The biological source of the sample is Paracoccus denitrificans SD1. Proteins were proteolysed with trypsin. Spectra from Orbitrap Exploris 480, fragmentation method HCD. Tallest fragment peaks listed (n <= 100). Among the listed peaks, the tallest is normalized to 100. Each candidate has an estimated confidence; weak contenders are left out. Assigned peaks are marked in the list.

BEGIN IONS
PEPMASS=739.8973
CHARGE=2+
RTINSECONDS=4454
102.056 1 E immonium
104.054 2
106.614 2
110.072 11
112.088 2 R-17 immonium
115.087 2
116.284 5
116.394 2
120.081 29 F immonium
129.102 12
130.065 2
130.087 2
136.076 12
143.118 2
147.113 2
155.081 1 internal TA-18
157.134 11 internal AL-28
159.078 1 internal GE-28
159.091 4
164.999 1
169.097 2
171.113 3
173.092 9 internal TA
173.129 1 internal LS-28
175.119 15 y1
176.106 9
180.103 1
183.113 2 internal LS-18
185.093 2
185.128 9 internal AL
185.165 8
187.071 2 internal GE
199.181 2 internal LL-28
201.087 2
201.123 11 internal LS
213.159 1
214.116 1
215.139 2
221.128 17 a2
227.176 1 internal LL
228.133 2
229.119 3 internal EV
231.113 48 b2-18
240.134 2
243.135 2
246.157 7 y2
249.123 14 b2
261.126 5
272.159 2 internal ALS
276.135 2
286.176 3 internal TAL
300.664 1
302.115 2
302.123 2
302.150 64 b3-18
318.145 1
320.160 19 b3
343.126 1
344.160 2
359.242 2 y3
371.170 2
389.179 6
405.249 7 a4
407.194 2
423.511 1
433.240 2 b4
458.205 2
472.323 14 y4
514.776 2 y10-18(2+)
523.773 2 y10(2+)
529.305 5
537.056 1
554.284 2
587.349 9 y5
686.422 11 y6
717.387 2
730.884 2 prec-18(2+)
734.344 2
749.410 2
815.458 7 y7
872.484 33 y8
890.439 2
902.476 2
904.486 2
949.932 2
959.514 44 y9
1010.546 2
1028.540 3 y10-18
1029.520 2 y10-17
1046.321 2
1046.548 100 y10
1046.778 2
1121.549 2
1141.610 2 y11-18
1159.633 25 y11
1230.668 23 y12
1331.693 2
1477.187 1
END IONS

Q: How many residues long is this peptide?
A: 14 amino acid residues.

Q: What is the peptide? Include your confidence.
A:
- FTALSSGEVDLLAR	99%

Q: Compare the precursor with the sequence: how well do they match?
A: m/z (calc) = 739.8961; error = +1.6 ppm.

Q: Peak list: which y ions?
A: y1, y2, y3, y4, y5, y6, y7, y8, y9, y10, y11 and y12.